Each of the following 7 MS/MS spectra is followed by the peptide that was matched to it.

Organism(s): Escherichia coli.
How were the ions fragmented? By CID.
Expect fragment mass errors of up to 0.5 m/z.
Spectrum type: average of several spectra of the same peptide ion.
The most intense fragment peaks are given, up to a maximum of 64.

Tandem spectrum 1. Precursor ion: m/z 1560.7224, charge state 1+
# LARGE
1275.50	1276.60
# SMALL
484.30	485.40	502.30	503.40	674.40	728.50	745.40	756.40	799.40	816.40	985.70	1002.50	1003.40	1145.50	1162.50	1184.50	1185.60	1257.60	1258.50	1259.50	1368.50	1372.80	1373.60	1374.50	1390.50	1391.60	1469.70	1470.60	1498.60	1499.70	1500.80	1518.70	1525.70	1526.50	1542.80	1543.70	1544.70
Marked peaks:
502.30 y4
1002.50 y9
1275.50 y11
1390.50 y12
484.30 y4-H2O
1542.80 precursor-H2O
1543.70 precursor-NH3
503.40 y4 iso1
1003.40 y9 iso1
1276.60 y11 iso1
1391.60 y12 iso1
Top hit: IGDLC[Carbamidomethyl]WAAGDQQAR
ID confidence: very high, 99%
Alternative assignments: none in contention

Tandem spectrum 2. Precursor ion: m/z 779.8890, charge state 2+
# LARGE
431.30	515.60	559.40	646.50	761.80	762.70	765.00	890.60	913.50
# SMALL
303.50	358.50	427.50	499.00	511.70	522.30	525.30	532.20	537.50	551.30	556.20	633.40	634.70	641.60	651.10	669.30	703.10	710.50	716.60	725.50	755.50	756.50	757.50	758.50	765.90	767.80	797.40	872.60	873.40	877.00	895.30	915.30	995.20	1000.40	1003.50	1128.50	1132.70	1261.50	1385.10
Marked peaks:
431.30 y3
559.40 y4
646.50 y5
890.60 y7
1003.50 y8
1132.70 y9
1261.50 y10
427.50 b4
556.20 b5
669.30 b6
913.50 b8
1000.40 b9
1128.50 b10
757.50 y6-H2O
872.60 y7-H2O
873.40 y7-NH3
895.30 b8-H2O
756.50 a7
758.50 y6-H2O iso1
Top hit: LALEELDESQQQR
ID confidence: very high, 99%
Alternative assignments: none in contention

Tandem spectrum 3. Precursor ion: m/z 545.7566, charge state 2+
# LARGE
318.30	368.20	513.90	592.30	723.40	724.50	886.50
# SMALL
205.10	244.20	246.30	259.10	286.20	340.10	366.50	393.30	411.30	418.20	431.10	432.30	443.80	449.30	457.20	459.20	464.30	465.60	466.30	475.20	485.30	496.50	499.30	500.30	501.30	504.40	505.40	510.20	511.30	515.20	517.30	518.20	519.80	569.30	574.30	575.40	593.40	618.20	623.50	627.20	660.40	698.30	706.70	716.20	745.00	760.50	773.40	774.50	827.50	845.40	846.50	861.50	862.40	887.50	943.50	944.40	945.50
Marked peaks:
246.30 y2
393.30 y3
464.30 y4
592.30 y5
723.40 y6
886.50 y7
443.80 y7(2+)
943.50 y8
205.10 b2
368.20 b3
499.30 b4
627.20 b5
698.30 b6
845.40 b7
944.40 b8
340.10 a3
593.40 y5 iso1
724.50 y6 iso1
887.50 y7 iso1
945.50 b8 iso1
Top hit: M[Oxidation]GYMQAFVK
ID confidence: very high, 99%
Alternative assignments: none in contention

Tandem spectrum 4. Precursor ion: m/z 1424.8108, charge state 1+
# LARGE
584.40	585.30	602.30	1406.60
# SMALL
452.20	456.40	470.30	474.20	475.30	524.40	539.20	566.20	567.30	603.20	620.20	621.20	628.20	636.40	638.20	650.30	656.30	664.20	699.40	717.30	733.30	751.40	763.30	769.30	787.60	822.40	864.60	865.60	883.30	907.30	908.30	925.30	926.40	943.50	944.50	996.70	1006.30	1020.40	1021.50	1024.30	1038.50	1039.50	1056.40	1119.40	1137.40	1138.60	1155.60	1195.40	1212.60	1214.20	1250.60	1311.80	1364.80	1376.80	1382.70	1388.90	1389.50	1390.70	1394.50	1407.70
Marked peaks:
602.30 y5
717.30 y6
943.50 y8
1212.60 y11
584.40 y5-H2O
926.40 y8-NH3
1406.60 precursor-H2O
603.20 y5 iso1
944.50 y8 iso1
Top hit: LVGVIPEDQSVLR
ID confidence: very high, 99%
Alternative assignments: none in contention

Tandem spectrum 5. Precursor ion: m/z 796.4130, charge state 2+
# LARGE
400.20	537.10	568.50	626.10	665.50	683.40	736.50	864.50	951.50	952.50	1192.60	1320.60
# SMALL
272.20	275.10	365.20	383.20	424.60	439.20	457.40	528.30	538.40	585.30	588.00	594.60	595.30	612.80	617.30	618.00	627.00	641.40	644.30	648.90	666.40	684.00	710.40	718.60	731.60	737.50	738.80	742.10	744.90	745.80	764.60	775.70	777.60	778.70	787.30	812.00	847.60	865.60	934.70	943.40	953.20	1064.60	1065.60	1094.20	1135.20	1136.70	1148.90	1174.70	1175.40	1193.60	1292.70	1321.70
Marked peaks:
272.20 y2
400.20 y3
665.50 y5
736.50 y6
864.50 y7
951.50 y8
1064.60 y9
568.50 y10(2+)
626.10 y11(2+)
683.40 y12(2+)
457.40 b4
528.30 b5
641.40 b6
1192.60 b11
1320.60 b12
383.20 y3-NH3
439.20 b4-H2O
710.40 b7-H2O
1174.70 b11-H2O
1292.70 a12
787.30 precursor-H2O(2+)
666.40 y5 iso1
737.50 y6 iso1
865.60 y7 iso1
952.50 y8 iso1
1065.60 y9 iso1
1193.60 b11 iso1
1321.70 b12 iso1
Top hit: LLDDAISQAQHQPR
ID confidence: very high, 99%
Alternative assignments: none in contention

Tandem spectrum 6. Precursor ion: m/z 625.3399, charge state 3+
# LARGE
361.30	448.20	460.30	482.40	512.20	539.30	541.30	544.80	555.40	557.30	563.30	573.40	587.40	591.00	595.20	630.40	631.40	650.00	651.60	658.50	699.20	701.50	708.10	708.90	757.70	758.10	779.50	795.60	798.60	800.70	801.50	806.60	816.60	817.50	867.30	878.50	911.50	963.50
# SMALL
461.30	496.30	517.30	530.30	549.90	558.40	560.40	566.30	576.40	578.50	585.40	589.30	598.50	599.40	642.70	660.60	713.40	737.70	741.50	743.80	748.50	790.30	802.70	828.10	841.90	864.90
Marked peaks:
361.30 y3
460.30 y4
573.40 y5
630.40 y6
701.50 y7
816.60 y8
963.50 y9
482.40 y9(2+)
660.60 y13(2+)
555.40 b5
741.50 b7
911.50 b9
587.40 b11(2+)
651.60 b13(2+)
708.10 b14(2+)
757.70 b15(2+)
578.50 b11-H2O(2+)
461.30 y4 iso1
631.40 y6 iso1
817.50 y8 iso1
Top hit: KIEALADGIM[Oxidation]DAGLVSVR
ID confidence: very high, 99%
Alternative assignments: none in contention

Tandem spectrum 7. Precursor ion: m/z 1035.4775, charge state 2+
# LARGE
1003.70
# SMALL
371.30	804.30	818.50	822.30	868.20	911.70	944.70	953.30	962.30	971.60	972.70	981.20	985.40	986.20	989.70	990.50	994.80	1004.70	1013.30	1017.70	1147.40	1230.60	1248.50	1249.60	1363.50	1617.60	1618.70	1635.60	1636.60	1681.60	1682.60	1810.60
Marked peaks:
1248.50 y11
818.50 y15(2+)
868.20 y16(2+)
911.70 y17(2+)
822.30 b8
1681.60 b16
1810.60 b17
1617.60 y15-H2O
1249.60 y11 iso1
1682.60 b16 iso1
Top hit: M[Oxidation]TSVGSQDTTGPMTRDELK
ID confidence: very high, 99%
Alternative assignments: none in contention